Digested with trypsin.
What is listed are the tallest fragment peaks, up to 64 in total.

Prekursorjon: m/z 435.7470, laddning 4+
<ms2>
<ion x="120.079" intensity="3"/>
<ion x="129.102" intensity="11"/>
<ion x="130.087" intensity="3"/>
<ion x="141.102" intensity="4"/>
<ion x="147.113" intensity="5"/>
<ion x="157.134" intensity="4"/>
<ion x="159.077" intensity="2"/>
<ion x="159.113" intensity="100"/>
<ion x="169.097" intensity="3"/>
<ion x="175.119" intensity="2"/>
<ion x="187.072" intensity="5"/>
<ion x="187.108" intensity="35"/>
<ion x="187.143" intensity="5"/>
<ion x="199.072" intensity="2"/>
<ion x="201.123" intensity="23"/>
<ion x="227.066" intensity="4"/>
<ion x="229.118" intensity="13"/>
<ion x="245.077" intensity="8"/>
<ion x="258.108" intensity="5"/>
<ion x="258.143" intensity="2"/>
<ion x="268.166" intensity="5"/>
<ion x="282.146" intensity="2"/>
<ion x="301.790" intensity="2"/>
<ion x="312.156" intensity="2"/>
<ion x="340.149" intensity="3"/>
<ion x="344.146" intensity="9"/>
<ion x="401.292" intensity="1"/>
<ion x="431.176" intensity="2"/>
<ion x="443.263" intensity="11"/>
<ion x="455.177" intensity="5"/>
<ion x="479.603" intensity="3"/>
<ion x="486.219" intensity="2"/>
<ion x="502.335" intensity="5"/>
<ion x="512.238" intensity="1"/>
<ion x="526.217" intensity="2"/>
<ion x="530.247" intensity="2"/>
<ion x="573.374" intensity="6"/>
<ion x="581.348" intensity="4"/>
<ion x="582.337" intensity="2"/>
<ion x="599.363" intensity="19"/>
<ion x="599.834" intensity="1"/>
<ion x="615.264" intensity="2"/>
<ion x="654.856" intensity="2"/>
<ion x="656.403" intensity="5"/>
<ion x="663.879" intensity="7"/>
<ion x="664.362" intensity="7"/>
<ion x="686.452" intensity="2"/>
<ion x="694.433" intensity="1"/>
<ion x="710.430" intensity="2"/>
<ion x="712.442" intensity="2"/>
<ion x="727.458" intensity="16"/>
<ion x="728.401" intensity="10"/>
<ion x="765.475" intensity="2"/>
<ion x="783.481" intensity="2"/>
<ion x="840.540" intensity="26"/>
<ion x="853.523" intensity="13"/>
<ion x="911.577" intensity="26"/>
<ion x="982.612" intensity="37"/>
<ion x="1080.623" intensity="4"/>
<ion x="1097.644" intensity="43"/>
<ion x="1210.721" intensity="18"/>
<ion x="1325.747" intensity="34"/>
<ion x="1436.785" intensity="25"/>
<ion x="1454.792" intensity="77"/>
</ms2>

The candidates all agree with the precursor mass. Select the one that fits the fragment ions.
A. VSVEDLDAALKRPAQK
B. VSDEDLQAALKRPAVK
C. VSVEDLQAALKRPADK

Option A: VSVEDLDAALKRPAQK.

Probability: 99%
Ion assignments: 159.113 = a2 | 1454.792 = y13 | 1097.644 = y10 | 982.612 = y9 | 187.108 = b2 | 1325.747 = y12 | 840.540 = y7 | 911.577 = y8 | 1436.785 = y13-H2O | 201.123 = int(VE-CO) | 599.363 = y5 | 1210.721 = y11 | 727.458 = y6 | 229.118 = int(VE) | 129.102 = y1-H2O | 443.263 = y4 | 344.146 = int(VED) | 245.077 = int(ED) | 147.113 = y1 | 187.072 = int(DA) | 258.108 = int(DAA) | 268.166 = b3-H2O | 227.066 = int(ED-H2O) | 1080.623 = y10-NH3 | 169.097 = b2-H2O | 130.087 = y1-NH3 | 582.337 = y5-NH3 | 159.077 = int(DA-CO) | 710.430 = y6-NH3 | 530.247 = b5 | 431.176 = int(SVED) | 258.143 = y2-NH3 | 512.238 = b5-H2O